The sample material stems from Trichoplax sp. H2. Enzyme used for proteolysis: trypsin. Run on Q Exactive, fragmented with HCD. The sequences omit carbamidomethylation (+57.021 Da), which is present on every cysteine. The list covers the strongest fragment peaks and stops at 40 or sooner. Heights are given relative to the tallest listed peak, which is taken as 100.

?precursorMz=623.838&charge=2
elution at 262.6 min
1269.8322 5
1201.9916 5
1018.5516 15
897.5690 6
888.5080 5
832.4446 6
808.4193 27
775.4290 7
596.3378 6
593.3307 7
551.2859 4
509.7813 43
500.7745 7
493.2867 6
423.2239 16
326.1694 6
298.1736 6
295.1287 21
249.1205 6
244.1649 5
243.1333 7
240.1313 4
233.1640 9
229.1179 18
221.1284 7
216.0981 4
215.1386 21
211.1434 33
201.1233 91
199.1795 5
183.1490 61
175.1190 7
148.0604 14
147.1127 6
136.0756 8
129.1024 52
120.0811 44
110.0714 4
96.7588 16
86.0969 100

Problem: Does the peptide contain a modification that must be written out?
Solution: No reportable modification.

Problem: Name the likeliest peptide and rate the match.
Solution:
#1 DLPLSQGIKFE (secure)

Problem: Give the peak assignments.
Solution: {"86.10": "immonium L/I", "120.08": "immonium F", "148.06": "y1", "183.15": "int(LP-CO)", "201.12": "a2", "211.14": "int(LP)", "216.10": "int(SQ)", "229.12": "b2", "295.13": "y2", "298.17": "a3", "326.17": "b3", "423.22": "y3", "500.77": "y9-H2O(2+)", "509.78": "y9(2+)", "593.33": "y5", "596.34": "int(PLSQGI)", "808.42": "y7", "1018.55": "y9"}

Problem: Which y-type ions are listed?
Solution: y1, y2, y3, y5, y7 and y9.

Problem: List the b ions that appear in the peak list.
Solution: b2 and b3.

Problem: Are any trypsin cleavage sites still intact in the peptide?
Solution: Total missed: 1 (after K9).